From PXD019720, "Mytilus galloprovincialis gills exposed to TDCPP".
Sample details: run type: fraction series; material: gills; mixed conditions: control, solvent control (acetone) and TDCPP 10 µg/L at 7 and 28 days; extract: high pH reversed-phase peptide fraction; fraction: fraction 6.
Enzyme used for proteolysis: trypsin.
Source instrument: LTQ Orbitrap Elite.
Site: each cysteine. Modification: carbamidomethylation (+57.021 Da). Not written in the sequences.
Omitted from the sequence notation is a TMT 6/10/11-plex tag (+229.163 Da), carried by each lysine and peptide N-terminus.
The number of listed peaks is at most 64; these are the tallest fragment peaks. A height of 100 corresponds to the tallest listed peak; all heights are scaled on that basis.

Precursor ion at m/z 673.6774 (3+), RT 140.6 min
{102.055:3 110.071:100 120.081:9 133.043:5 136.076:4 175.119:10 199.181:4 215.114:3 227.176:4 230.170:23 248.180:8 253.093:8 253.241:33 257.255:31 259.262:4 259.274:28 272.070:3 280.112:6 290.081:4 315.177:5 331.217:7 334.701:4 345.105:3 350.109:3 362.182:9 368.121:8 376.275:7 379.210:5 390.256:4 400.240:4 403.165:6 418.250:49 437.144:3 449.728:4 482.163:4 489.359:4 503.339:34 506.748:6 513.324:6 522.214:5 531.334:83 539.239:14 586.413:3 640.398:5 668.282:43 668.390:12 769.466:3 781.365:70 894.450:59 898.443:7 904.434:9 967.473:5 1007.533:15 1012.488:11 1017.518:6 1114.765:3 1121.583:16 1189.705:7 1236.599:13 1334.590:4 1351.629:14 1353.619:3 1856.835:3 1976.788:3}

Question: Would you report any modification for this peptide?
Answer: No, none to report.

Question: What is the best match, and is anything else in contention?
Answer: TSIHDDNLLLECFGR
Match confidence: 99%

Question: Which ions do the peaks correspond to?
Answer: 175.12 (y1) | 379.21 (y3) | 539.24 (y4) | 668.28 (y5) | 781.37 (y6) | 894.45 (y7) | 1007.53 (y8) | 1121.58 (y9) | 1236.60 (y10) | 1351.63 (y11) | 331.22 (b1) | 418.25 (b2) | 531.33 (b3) | 668.39 (b4) | 334.70 (b4²⁺) | 898.44 (b6) | 449.73 (b6²⁺) | 1012.49 (b7) | 506.75 (b7²⁺) | 215.11 (y2-NH3) | 362.18 (y3-NH3) | 522.21 (y4-NH3) | 400.24 (b2-H2O) | 513.32 (b3-H2O) | 390.26 (a2) | 503.34 (a3) | 640.40 (a4) | 199.18 (internal LL-CO) | 227.18 (internal LL) | 253.09 (internal HD) | 272.07 (internal EC-H2O) | 290.08 (internal EC) | 345.11 (internal DDN) | 368.12 (internal HDD) | 403.17 (internal LEC) | 482.16 (internal HDDN) | 102.06 (imm E) | 110.07 (imm H) | 120.08 (imm F) | 133.04 (imm C(cam)) | 230.17 (whole tag)

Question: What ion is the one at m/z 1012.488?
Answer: m/z 1012.488, ion b7, the first 7 residues (TSIHDDN), charge 1+.

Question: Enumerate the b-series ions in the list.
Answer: b1, b2, b3, b4, b6 and b7.

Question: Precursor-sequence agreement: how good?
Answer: The m/z should be 673.6771 in theory, so the error is +0.5 ppm.